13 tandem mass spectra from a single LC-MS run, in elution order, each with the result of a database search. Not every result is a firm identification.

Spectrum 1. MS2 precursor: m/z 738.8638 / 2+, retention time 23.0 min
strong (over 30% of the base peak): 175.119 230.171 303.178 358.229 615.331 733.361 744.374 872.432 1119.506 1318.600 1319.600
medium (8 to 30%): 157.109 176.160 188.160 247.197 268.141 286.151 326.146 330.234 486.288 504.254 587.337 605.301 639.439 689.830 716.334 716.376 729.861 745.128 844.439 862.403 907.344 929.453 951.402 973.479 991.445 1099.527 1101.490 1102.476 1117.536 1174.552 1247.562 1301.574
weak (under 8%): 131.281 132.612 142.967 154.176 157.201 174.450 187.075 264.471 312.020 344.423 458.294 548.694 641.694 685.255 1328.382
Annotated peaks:
- 175.119: y1
- 303.178: y2
- 504.254: y5
- 605.301: y6
- 733.361: y7
- 862.403: y8
- 991.445: y9
- 1119.506: y10
- 358.229: b1
- 486.288: b2
- 615.331: b3
- 744.374: b4
- 872.432: b5
- 973.479: b6
- 1117.536: b8
- 1174.552: b9
- 157.109: y1-H2O
- 286.151: y2-NH3
- 716.334: y7-NH3
- 1101.490: y10-H2O
- 1102.476: y10-NH3
- 1099.527: b8-H2O
- 330.234: a1
- 458.294: a2
- 587.337: a3
- 716.376: a4
- 844.439: a5
- 729.861: precursor-H2O^2
- 230.171: intact tag
Likeliest peptide: [TMT6plex]-QQEEQTGSGQR
P(correct): 0.99
Monoisotopic mass: 1475.7167 Da
Explained intensity: 60%

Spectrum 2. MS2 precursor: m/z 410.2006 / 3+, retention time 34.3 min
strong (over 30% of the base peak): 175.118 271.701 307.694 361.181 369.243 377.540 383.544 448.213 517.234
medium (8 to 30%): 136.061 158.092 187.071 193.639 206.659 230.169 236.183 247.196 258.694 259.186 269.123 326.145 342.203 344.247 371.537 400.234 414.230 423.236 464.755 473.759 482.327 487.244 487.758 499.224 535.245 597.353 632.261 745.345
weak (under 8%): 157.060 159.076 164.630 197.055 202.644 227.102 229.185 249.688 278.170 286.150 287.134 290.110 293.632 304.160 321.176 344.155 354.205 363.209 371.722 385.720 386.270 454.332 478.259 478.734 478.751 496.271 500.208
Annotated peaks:
- 175.118: y1
- 304.160: y2
- 361.181: y3
- 448.213: y4
- 386.270: b1
- 193.639: b1^2
- 307.694: b3^2
- 158.092: y1-NH3
- 286.150: y2-H2O
- 287.134: y2-NH3
- 344.155: y3-NH3
- 517.234: y5-H3PO4
- 632.261: y6-H3PO4
- 745.345: y7-H3PO4
- 482.327: b2-NH3
- 597.353: b3-NH3
- 342.203: b4-H3PO4^2
- 385.720: b5-H3PO4^2
- 414.230: b6-H3PO4^2
- 478.751: b7-H3PO4^2
- 377.540: precursor-H3PO4^3
- 159.076: internal GE-CO
- 187.071: internal GE
- 230.169: intact tag
Likeliest peptide: [TMT6plex]-RLDS[Phospho]SGER
P(correct): 0.98
Monoisotopic mass: 1227.5812 Da
Explained intensity: 53%

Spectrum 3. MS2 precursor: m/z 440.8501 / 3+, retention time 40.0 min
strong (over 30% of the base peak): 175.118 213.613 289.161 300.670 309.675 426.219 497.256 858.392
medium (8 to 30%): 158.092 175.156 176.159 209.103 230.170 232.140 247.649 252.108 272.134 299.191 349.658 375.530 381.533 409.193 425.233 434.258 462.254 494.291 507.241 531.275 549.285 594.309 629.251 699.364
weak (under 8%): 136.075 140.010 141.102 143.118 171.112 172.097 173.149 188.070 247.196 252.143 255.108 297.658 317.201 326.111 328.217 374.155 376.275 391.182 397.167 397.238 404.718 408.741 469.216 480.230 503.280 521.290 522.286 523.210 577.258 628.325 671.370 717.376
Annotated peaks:
- 175.118: y1
- 289.161: y2
- 426.219: y3
- 213.613: y3^2
- 497.256: y4
- 594.309: y5
- 297.658: y5^2
- 397.167: b1
- 158.092: y1-NH3
- 272.134: y2-NH3
- 409.193: y3-NH3
- 480.230: y4-NH3
- 462.254: b2-H3PO4
- 629.251: b3-H3PO4
- 209.103: internal AH
- 252.108: internal HN
- 136.075: imm. Y
- 230.170: intact tag
Likeliest peptide: [TMT6plex]-S[Phospho]YS[Phospho]PAHNR
P(correct): 0.95
Monoisotopic mass: 1319.5264 Da
Explained intensity: 47%

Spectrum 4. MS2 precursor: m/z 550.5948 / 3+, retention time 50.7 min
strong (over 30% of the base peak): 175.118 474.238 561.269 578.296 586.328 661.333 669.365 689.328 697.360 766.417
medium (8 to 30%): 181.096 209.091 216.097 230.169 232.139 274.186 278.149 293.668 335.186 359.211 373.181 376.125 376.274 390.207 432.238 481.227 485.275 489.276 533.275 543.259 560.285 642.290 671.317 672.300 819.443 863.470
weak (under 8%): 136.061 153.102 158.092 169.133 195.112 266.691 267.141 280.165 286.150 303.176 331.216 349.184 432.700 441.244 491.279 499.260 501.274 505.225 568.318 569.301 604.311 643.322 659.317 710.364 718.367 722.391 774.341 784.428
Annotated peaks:
- 175.118: y1
- 303.176: y2
- 390.207: y3
- 489.276: y4
- 586.328: y5
- 293.668: y5^2
- 432.700: y7^2
- 481.227: y8^2
- 359.211: b1
- 474.238: b2
- 561.269: b3
- 689.328: b4
- 158.092: y1-NH3
- 286.150: y2-NH3
- 373.181: y3-NH3
- 568.318: y5-H2O
- 569.301: y5-NH3
- 669.365: y6-H3PO4
- 335.186: y6-H3PO4^2
- 766.417: y7-H3PO4
- 863.470: y8-H3PO4
- 432.238: y8-H3PO4^2
- 543.259: b3-H2O
- 671.317: b4-H2O
- 672.300: b4-NH3
- 331.216: a1
- 533.275: a3
- 661.333: a4
- 195.112: internal PP
- 216.097: internal SQ
- 376.125: internal PPT[Phospho]
- 230.169: intact tag
Likeliest peptide: [TMT6plex]-EDSQPPT[Phospho]PVSQR
P(correct): 0.99
Monoisotopic mass: 1648.7661 Da
Explained intensity: 68%

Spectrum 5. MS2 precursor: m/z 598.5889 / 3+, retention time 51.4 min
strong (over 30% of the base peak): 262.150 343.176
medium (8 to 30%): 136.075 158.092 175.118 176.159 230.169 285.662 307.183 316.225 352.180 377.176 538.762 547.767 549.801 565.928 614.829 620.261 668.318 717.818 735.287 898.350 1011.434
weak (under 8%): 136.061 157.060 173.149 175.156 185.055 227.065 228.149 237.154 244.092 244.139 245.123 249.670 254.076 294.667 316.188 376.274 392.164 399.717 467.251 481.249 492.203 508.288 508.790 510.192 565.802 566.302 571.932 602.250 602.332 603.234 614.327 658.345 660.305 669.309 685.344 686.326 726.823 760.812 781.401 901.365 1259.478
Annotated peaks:
- 175.118: y1
- 262.150: y2
- 377.176: y3
- 492.203: y4
- 620.261: y5
- 735.287: y6
- 898.350: y7
- 1011.434: y8
- 392.164: b4^2
- 158.092: y1-NH3
- 244.139: y2-H2O
- 245.123: y2-NH3
- 602.250: y5-H2O
- 603.234: y5-NH3
- 228.149: b2-H3PO4^2
- 285.662: b3-H3PO4^2
- 685.344: b4-H3PO4
- 343.176: b4-H3PO4^2
- 399.717: b5-H3PO4^2
- 481.249: b6-H3PO4^2
- 538.762: b7-H3PO4^2
- 660.305: b9-H3PO4^2
- 717.818: b10-H3PO4^2
- 565.928: precursor-H3PO4^3
- 244.092: internal DQ
- 136.075: imm. Y
- 230.169: intact tag
Likeliest peptide: [TMT6plex]-S[Phospho]RDDLYDQDDSR
P(correct): 0.99
Monoisotopic mass: 1792.7468 Da
Explained intensity: 64%

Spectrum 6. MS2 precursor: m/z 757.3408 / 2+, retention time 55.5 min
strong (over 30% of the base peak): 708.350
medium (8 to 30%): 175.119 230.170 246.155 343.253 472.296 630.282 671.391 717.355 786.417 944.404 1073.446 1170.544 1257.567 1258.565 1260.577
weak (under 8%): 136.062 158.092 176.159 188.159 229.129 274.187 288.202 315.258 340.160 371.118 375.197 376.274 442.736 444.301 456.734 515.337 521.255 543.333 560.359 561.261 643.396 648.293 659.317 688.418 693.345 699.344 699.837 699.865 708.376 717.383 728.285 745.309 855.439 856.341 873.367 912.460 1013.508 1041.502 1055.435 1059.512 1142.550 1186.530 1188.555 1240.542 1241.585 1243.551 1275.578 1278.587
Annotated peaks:
- 175.119: y1
- 246.155: y2
- 375.197: y3
- 561.261: y5
- 343.253: b1
- 472.296: b2
- 543.333: b3
- 671.391: b4
- 786.417: b5
- 158.092: y1-NH3
- 229.129: y2-NH3
- 630.282: y6-H3PO4
- 745.309: y7-H3PO4
- 873.367: y8-H3PO4
- 944.404: y9-H3PO4
- 1073.446: y10-H3PO4
- 855.439: b6-H3PO4
- 912.460: b7-H3PO4
- 1041.502: b8-H3PO4
- 1170.544: b9-H3PO4
- 1241.585: b10-H3PO4
- 315.258: a1
- 444.301: a2
- 515.337: a3
- 643.396: a4
- 708.350: precursor-H3PO4^2
- 230.170: intact tag
Likeliest peptide: [TMT6plex]-LEAQDS[Phospho]GEEAR
P(correct): 0.99
Monoisotopic mass: 1512.6660 Da
Explained intensity: 68%

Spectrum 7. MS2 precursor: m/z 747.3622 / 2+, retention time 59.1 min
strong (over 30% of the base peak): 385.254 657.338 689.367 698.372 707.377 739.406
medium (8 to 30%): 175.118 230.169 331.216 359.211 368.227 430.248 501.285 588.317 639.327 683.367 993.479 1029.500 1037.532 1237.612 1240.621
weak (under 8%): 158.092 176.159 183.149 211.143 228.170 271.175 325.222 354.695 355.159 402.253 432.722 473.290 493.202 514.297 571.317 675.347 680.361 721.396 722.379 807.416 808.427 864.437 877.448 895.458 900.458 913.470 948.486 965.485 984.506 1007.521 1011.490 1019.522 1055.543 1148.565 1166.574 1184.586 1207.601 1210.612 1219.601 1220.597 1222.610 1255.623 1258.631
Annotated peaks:
- 175.118: y1
- 385.254: y3
- 514.297: y4
- 571.317: y5
- 739.406: y7
- 359.211: b1
- 430.248: b2
- 501.285: b3
- 588.317: b4
- 158.092: y1-NH3
- 271.175: y2-NH3
- 368.227: y3-NH3
- 721.396: y7-H2O
- 722.379: y7-NH3
- 808.427: y8-H3PO4
- 895.458: y9-H3PO4
- 1037.532: y11-H3PO4
- 657.338: b5-H3PO4
- 1011.490: b9-H3PO4
- 331.216: a1
- 402.253: a2
- 473.290: a3
- 698.372: precursor-H3PO4^2
- 183.149: internal PL-CO
- 211.143: internal PL
- 355.159: internal PAGE
- 230.169: intact tag
Likeliest peptide: [TMT6plex]-EAASS[Phospho]PAGEPLR
P(correct): 0.99
Monoisotopic mass: 1492.7126 Da
Explained intensity: 56%

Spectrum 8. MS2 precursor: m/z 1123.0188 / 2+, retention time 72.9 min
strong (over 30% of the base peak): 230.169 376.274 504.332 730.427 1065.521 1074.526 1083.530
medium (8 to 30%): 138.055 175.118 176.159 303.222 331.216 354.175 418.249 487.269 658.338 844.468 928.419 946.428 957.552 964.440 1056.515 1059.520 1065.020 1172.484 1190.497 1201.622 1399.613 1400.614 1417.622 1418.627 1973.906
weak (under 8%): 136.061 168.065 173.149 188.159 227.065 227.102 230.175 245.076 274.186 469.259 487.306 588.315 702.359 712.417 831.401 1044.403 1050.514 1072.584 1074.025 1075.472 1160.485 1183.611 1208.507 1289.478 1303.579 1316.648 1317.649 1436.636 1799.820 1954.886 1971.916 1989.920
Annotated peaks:
- 376.274: y1
- 504.332: y2
- 730.427: y4
- 844.468: y5
- 957.552: y6
- 1072.584: y7
- 1201.622: y8
- 1316.648: y9
- 331.216: b1
- 418.249: b2
- 1044.403: b7
- 487.306: y2-NH3
- 712.417: y4-H2O
- 1183.611: y8-H2O
- 487.269: b3-H3PO4
- 588.315: b4-H3PO4
- 702.359: b5-H3PO4
- 831.401: b6-H3PO4
- 946.428: b7-H3PO4
- 1075.472: b8-H3PO4
- 1190.497: b9-H3PO4
- 1303.579: b10-H3PO4
- 1417.622: b11-H3PO4
- 303.222: a1
- 1074.025: precursor-H3PO4^2
- 227.065: internal ED-H2O
- 227.102: internal PE
- 245.076: internal ED
- 230.169: intact tag
- 1317.649: y9 M+1
- 1418.627: b11-H3PO4 M+1
Likeliest peptide: [TMT6plex]-TSS[Phospho]TNEDEDLNPEQK[TMT6plex]
P(correct): 0.80
Lower-ranked matches: [TMT6plex]-TSST[Phospho]NEDEDLNPEQK[TMT6plex] - 0.20
Too few site-determining ions to place the modification firmly.

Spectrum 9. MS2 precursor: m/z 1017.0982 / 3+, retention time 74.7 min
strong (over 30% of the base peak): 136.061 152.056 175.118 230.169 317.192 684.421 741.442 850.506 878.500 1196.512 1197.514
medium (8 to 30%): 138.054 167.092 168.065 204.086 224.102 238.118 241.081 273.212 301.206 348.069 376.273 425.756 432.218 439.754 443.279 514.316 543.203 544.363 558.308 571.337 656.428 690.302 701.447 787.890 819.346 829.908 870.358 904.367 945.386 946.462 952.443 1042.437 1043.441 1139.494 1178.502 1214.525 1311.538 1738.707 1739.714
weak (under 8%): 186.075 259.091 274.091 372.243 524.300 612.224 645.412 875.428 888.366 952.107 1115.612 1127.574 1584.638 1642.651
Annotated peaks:
- 175.118: y1
- 317.192: y3
- 432.218: y4
- 690.302: y6
- 819.346: y7
- 301.206: b1
- 372.243: b2
- 443.279: b3
- 514.316: b4
- 571.337: b5
- 684.421: b6
- 741.442: b7
- 878.500: b8
- 439.754: b8^2
- 888.366: y8-H3PO4
- 945.386: y9-H3PO4
- 1042.437: y10-H3PO4
- 1139.494: y11-H3PO4
- 1196.512: y12-H3PO4
- 1311.538: y13-H3PO4
- 1584.638: y16-H3PO4
- 1738.707: y18-H3PO4
- 1115.612: b11-H3PO4
- 558.308: b11-H3PO4^2
- 273.212: a1
- 656.428: a6
- 850.506: a8
- 241.081: internal EE-H2O
- 259.091: internal EE
- 543.203: internal PGGSED
- 230.169: intact tag
- 1043.441: y10-H3PO4 M+1
- 1197.514: y12-H3PO4 M+1
- 1739.714: y18-H3PO4 M+1
Likeliest peptide: [TMT6plex]-AAAAGLGHPAS[Phospho]PGGSEDGPPGS[Phospho]EEEDAAR
P(correct): 0.99
Monoisotopic mass: 3048.2702 Da
Explained intensity: 65%

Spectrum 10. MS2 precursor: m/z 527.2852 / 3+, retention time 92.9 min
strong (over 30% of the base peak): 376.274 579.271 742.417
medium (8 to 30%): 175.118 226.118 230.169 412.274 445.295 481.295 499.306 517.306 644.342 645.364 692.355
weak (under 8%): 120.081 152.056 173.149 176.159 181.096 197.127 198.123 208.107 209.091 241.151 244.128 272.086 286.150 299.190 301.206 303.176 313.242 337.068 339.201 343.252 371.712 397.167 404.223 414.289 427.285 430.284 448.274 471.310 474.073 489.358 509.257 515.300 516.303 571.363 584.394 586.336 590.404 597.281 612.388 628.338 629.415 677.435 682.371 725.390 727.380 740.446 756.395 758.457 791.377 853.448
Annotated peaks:
- 175.118: y1
- 303.176: y2
- 404.223: y3
- 517.306: y4
- 645.364: y5
- 742.417: y6
- 371.712: y6^2
- 397.167: b1
- 597.281: b3
- 286.150: y2-NH3
- 628.338: y5-NH3
- 725.390: y6-NH3
- 853.448: y7-NH3
- 412.274: b2-H3PO4
- 499.306: b3-H3PO4
- 579.271: b3-H2O
- 612.388: b4-H3PO4
- 692.355: b4-H2O
- 740.446: b5-H3PO4
- 339.201: internal LQP
- 230.169: intact tag
Likeliest peptide: [TMT6plex]-S[Phospho]LSLQPQLTQR
P(correct): 0.98
Monoisotopic mass: 1578.8334 Da
Explained intensity: 42%
Probable co-eluting peptide: [TMT6plex]-ALDDM[Oxidation]ISTLK[TMT6plex]/3 at m/z 527.64, with y1 376.274, b2 414.289, y2 489.358, y3 590.404, b4 644.342, y4 677.435, b5 791.377

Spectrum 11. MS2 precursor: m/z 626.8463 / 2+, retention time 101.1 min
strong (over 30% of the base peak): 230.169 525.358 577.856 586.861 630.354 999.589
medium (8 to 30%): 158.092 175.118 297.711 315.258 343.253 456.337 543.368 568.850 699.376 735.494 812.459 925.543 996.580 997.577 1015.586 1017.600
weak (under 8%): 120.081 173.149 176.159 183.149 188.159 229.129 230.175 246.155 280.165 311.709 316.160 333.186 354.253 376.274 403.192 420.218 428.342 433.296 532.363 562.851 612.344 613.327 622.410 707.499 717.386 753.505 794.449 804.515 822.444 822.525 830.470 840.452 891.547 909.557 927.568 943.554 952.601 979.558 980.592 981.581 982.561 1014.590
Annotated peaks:
- 175.118: y1
- 246.155: y2
- 333.186: y3
- 420.218: y4
- 630.354: y6
- 343.253: b1
- 456.337: b2
- 158.092: y1-NH3
- 229.129: y2-NH3
- 316.160: y3-NH3
- 403.192: y4-NH3
- 612.344: y6-H2O
- 613.327: y6-NH3
- 699.376: y7-H3PO4
- 812.459: y8-H3PO4
- 525.358: b3-H3PO4
- 622.410: b4-H3PO4
- 735.494: b5-H3PO4
- 822.525: b6-H3PO4
- 909.557: b7-H3PO4
- 980.592: b8-H3PO4
- 315.258: a1
- 428.342: a2
- 577.856: precursor-H3PO4^2
- 230.169: intact tag
Likeliest peptide: [TMT6plex]-LLS[Phospho]PLSSAR
P(correct): 0.99
Monoisotopic mass: 1251.6791 Da
Explained intensity: 57%

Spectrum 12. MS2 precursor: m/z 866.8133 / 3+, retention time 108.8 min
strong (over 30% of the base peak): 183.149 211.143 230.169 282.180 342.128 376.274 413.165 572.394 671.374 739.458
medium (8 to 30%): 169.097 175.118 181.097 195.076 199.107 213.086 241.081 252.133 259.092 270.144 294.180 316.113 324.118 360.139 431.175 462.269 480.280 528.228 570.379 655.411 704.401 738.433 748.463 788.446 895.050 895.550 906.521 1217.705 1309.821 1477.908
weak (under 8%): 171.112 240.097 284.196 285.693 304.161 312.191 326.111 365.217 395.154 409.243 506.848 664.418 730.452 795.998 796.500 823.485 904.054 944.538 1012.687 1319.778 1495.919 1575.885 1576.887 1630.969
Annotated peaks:
- 376.274: y1
- 572.394: y3
- 704.401: y8^2
- 1575.885: y10
- 788.446: y10^2
- 259.092: b2
- 360.139: b3
- 431.175: b4
- 528.228: b5
- 1012.687: y5-H3PO4
- 506.848: y5-H3PO4^2
- 1309.821: y8-H3PO4
- 655.411: y8-H3PO4^2
- 1477.908: y10-H3PO4
- 739.458: y10-H3PO4^2
- 795.998: y11-H3PO4^2
- 895.050: y13-H3PO4^2
- 241.081: b2-H2O
- 342.128: b3-H2O
- 413.165: b4-H2O
- 169.097: internal AP
- 171.112: internal PT-CO
- 181.097: internal PT-H2O
- 183.149: internal PL-CO
- 199.107: internal PT
- 211.143: internal PL
- 252.133: internal TAP-H2O
- 270.144: internal TAP
- 282.180: internal APL
- 294.180: internal PTI-H2O
- 312.191: internal PTI
- 409.243: internal PTIP
- 480.280: internal PLAPT
- 823.485: internal PAPAEK[TMT6plex]
- 230.169: intact tag
- 796.500: y11-H3PO4^2 M+1
- 895.550: y13-H3PO4^2 M+1
- 1576.887: y10 M+1
Likeliest peptide: [Acetyl]-SETAPLAPTIPAPAEK[TMT6plex]T[Phospho]PVK[TMT6plex]
P(correct): 0.99
Monoisotopic mass: 2597.4123 Da
Explained intensity: 75%

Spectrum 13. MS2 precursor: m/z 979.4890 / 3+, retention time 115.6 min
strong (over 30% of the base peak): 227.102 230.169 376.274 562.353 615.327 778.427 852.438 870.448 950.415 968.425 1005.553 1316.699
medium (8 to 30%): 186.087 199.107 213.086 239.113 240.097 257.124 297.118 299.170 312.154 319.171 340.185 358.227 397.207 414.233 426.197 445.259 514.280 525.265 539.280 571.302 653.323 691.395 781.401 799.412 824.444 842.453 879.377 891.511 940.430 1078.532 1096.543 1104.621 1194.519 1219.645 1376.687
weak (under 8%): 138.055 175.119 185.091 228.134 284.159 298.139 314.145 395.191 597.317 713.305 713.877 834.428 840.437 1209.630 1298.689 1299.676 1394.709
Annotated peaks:
- 376.274: y1
- 562.353: y2
- 691.395: y3
- 778.427: y4
- 891.511: y5
- 1005.553: y6
- 1104.621: y7
- 1219.645: y8
- 1316.699: y9
- 358.227: b1
- 445.259: b2
- 713.305: b4
- 968.425: b7
- 1194.519: b9
- 1298.689: y9-H2O
- 1299.676: y9-NH3
- 713.877: y10-H2O^2
- 514.280: b3-H3PO4
- 615.327: b4-H3PO4
- 799.412: b6-H3PO4
- 879.377: b6-H2O
- 870.448: b7-H3PO4
- 950.415: b7-H2O
- 1096.543: b9-H3PO4
- 1209.630: b10-H3PO4
- 1394.709: b12-H3PO4
- 940.430: a7
- 185.091: internal PS
- 186.087: internal GQ
- 199.107: internal TP
- 213.086: internal PD
- 227.102: internal PE
- 228.134: internal NI
- 257.124: internal QQ
- 298.139: internal APE
- 299.170: internal LGQ
- 312.154: internal PDV
- 314.145: internal GQQ
- 340.185: internal PEL
- 397.207: internal PELG
- 414.233: internal VNIS
- 426.197: internal PDVN
- 525.265: internal PELGQ
- 539.280: internal PDVNI
- 653.323: internal PELGQQ
- 230.169: intact tag
Likeliest peptide: [TMT6plex]-QSS[Phospho]TPSAPELGQQPDVNISEWK[TMT6plex]
P(correct): 0.65
Lower-ranked matches: [TMT6plex]-QSST[Phospho]PSAPELGQQPDVNISEWK[TMT6plex] - 0.30
Too few site-determining ions to place the modification firmly.

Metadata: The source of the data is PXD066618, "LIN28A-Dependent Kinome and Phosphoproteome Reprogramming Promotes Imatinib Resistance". The sample derives from Homo sapiens. Recorded for this sample: material: cells; medium: IMDM with GlutaMAX and 10% fetal bovine serum; extract: pSer/pThr phosphopeptides (Ti4+-IMAC). The proteins had been digested by trypsin. Measured on Q Exactive Plus (HCD).